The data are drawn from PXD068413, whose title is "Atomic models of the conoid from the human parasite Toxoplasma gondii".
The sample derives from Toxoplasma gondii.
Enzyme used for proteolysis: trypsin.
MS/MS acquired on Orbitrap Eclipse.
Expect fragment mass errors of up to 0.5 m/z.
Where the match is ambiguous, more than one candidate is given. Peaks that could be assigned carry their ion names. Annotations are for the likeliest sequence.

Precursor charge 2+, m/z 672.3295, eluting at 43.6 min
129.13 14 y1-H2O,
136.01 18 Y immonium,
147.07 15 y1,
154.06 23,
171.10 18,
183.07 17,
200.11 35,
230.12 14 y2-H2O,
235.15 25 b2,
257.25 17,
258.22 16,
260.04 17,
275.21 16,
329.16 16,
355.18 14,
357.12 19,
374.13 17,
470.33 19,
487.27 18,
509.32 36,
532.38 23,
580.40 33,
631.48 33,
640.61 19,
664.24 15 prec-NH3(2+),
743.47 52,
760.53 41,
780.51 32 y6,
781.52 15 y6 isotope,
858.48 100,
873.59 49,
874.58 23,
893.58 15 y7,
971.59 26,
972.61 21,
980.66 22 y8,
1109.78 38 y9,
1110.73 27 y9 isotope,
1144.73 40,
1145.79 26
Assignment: SM[+15.9949]ESLYQQITK
Confidence: 90%
Not ruled out: n/a
Modified residues: oxidation on M2
Molecular formula: C57H94N14O21S
Precursor mass error: +0.4 ppm
Share of listed intensity explained: 24%
Bonds covered: 5 of 10
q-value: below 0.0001
Precursor neutral mass: 1342.644 Da
Stretches of unproven order: S1-M2, Y6-T10